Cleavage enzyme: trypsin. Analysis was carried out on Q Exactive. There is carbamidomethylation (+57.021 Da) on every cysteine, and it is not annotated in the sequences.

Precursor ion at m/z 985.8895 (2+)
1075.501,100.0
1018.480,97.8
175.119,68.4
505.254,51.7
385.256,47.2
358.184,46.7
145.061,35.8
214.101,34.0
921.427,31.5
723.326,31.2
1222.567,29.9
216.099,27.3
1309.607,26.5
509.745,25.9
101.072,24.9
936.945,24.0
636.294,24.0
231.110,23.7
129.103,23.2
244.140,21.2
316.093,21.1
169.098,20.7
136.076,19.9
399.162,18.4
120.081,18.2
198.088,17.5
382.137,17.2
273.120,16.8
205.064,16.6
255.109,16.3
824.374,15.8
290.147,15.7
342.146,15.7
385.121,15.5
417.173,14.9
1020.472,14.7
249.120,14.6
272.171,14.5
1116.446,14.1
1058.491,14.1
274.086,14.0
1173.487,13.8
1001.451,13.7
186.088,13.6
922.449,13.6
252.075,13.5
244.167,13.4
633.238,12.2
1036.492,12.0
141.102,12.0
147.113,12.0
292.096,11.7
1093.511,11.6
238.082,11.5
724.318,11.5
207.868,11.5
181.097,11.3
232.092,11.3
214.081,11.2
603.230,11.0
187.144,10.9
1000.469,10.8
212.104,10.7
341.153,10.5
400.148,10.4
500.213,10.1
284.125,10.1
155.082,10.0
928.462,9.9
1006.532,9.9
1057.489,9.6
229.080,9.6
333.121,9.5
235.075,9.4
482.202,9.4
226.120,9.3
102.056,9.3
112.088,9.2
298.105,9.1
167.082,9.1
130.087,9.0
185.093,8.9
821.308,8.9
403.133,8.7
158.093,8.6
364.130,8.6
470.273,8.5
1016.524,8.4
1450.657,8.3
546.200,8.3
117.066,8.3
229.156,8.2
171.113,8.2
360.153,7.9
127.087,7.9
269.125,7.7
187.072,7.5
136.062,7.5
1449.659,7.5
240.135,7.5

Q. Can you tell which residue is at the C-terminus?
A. Arginine [R].

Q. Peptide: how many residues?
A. A total of 18 residues.

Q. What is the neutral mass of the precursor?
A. The expression (m/z − 1.00728) × 2 evaluates to 1969.764 Da.

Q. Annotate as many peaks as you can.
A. 175.12 is y_1 +R | 603.23 is y_4 +FNS(ph) | 821.31 is y_6 +SM | 1116.45 is y_9 +PPT | 1173.49 is y_10 +G | 145.06 is b_2 +SG | 232.09 is b_3 +S | 360.15 is b_4 +Q | 417.17 is b_5 +G | 158.09 is y_1-NH3 | 244.14 is y_2-H3PO4 | 358.18 is y_3-H3PO4 | 505.25 is y_4-H3PO4 | 636.29 is y_5-H3PO4 | 723.33 is y_6-H3PO4 | 824.37 is y_7-H3PO4 | 921.43 is y_8-H3PO4 | 1018.48 is y_9-H3PO4 | 509.75 is y_9-H3PO4++ | 1075.50 is y_10-H3PO4 | 1222.57 is y_11-H3PO4 | 1309.61 is y_12-H3PO4 | 214.08 is b_3-H2O | 342.15 is b_4-H2O | 399.16 is b_5-H2O | 400.15 is b_5-NH3 | 500.21 is b_6-CH4SO | 546.20 is b_6-H2O | 633.24 is b_7-H2O | 117.07 is a_2 | 127.09 is internal-GP-CO | 155.08 is internal-GP | 186.09 is internal-QG | 198.09 is internal-SQ-H2O | 205.06 is internal-GM(ox) | 216.10 is internal-SQ | 235.08 is internal-M(ox)S | 255.11 is internal-GSQ-H2O | 273.12 is internal-GSQ | 274.09 is internal-GM(ox)S-H2O | 292.10 is internal-GM(ox)S | 333.12 is internal-QGM(ox) | 101.07 is imm. Q | 112.09 is imm. R-NH3 | 120.08 is imm. F

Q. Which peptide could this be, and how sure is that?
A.
* SGSQGM(ox)SFGPPTSMFNS(ph)R [confident, 99%]

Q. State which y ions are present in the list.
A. y1, y4, y6, y9 and y10.

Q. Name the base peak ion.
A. m/z: 1075.501 | Ion: y_10-H3PO4 | Description: the last 10 residues (GPPTSMFNSR), charge 1+ after loss of phosphoric acid

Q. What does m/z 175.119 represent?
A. m/z 175.119, ion y_1, the last residue (R), charge 1+.

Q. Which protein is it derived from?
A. MIF4G domain-containing protein (NCU07868, U9WGE0), residues 1453 to 1470.